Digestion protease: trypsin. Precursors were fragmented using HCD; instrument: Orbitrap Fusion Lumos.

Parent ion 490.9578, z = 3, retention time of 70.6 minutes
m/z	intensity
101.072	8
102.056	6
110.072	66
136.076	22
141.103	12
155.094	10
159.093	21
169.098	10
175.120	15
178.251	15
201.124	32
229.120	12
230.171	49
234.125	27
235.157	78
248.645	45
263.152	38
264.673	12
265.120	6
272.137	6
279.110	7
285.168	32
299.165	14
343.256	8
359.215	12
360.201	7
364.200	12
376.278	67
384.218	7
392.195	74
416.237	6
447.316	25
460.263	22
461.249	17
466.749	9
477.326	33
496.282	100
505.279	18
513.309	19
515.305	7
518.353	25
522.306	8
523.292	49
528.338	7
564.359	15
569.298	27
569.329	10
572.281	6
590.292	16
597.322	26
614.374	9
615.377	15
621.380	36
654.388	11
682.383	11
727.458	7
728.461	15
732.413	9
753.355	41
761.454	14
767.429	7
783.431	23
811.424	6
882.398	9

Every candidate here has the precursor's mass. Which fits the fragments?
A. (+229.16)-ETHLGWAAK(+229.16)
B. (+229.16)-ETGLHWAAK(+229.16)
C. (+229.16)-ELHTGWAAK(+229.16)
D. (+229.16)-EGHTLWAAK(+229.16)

Choose A, (+229.16)-ETHLGWAAK(+229.16). The b and y ions that match come to 10 for A, 7 for B, 7 for C and 7 for D.

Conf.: confident, 99%
Peak labels:
| m/z | ion |
|---|---|
| 102.056 | immonium E |
| 110.072 | immonium H |
| 159.093 | immonium W |
| 230.171 | cleaved tag |
| 299.165 | b3^2 |
| 359.215 | b1 |
| 376.278 | y1 |
| 384.218 | b5^2 |
| 447.316 | y2 |
| 460.263 | b2 |
| 518.353 | y3 |
| 569.329 | a3 |
| 597.322 | b3 |
| 761.454 | y5 |
| 767.429 | b5 |